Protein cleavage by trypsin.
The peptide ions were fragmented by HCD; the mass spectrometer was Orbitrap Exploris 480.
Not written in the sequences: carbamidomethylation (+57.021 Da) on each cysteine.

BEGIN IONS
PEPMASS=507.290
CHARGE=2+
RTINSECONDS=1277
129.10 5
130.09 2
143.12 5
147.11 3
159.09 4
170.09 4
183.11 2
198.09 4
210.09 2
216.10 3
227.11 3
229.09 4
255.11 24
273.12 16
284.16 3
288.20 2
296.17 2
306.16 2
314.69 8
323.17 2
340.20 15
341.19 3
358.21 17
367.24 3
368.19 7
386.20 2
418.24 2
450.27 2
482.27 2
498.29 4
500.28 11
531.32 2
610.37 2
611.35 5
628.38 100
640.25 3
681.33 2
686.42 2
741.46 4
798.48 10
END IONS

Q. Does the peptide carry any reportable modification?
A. No, nothing to report.

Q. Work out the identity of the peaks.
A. 147.11 y1 | 418.24 y3 | 531.32 y4 | 628.38 y5 | 314.69 y5^2+ | 741.46 y6 | 798.48 y7 | 450.27 y8^2+ | 216.10 b3 | 273.12 b4 | 386.20 b5 | 129.10 y1-18 | 130.09 y1-17 | 610.37 y5-18 | 611.35 y5-17 | 198.09 b3-18 | 255.11 b4-18 | 368.19 b5-18 | 358.21 a5 | 498.29 p-18^2+ | 367.24 internal-PLR | 482.27 internal-PLRD

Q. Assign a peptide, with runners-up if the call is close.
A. GGTGIPLRDK
Match probability: 99%

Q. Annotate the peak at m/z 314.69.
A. At m/z 314.69: y5^2+, corresponding to the last 5 residues (PLRDK), charge 2+.

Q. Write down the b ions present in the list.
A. b3, b4 and b5.

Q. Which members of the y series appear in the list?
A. y1, y3, y4, y5, y6, y7 and y8.

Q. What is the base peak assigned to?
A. That peak, m/z 628.38, is y5: the last 5 residues (PLRDK), charge 1+.